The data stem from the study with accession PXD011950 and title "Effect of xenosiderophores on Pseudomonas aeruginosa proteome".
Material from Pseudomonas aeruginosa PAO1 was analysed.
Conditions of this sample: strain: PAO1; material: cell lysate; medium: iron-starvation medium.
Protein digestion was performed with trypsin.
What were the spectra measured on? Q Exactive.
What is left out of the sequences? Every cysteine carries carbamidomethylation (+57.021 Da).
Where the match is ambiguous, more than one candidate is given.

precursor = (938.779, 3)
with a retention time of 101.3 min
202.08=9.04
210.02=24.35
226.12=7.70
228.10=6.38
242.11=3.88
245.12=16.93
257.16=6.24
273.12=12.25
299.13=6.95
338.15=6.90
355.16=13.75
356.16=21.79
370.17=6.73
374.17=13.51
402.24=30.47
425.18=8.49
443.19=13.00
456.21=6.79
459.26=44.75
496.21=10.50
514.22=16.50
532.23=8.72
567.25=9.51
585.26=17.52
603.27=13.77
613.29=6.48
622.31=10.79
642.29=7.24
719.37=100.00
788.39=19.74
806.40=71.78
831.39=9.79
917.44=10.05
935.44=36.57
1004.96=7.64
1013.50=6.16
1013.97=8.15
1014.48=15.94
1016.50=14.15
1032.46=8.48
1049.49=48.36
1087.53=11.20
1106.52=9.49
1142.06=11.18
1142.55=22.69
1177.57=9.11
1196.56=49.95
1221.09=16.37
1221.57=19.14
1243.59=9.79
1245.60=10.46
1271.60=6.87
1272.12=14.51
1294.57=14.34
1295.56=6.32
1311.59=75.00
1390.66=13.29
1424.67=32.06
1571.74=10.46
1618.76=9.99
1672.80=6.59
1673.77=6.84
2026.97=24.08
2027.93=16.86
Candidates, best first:
  GSGATSAAGKPQETFLDFNESPYGPSAK - 0.99
Modifications: none
Theoretical neutral mass: 2813.3144 Da
Bond coverage: 20 of 27
Residues the ladder does not order: G1-G3, G9-K10, P11-Q12, P25-K28
Identified fragments: b3 (202.08); internal-PQ (226.12); internal-GPS (242.11); a4 (245.12); internal-AGK (257.16); b4 (273.12); internal-PQE (355.16); b5-H2O (356.16); b5 (374.17); y4 (402.24); b6-H2O (443.19); internal-PQET (456.21); y5 (459.26); b7-H2O (514.22); b7 (532.23); b8-H2O (585.26); b8 (603.27); b14-H2O 2+ (613.29); y6 (622.31); b9-H2O (642.29); y7 (719.37); b10 (788.39); y8 (806.40); y9-H2O (917.44); y9 (935.44); b20 2+ (1004.96); b12 (1013.50); y18 2+ (1013.97); y18 2+ iso1 (1014.48); y10-NH3 (1032.46); y10 (1049.49); y20 2+ (1106.52); y21 2+ (1142.06); b13 (1142.55); y22 2+ (1177.57); y11 (1196.56); y23 2+ (1221.09); b14 (1243.59); y24 2+ (1271.60); y12-NH3 (1294.57); y12 (1311.59); b15 (1390.66); y13 (1424.67); y14 (1571.74); b17 (1618.76); y15 (1672.80)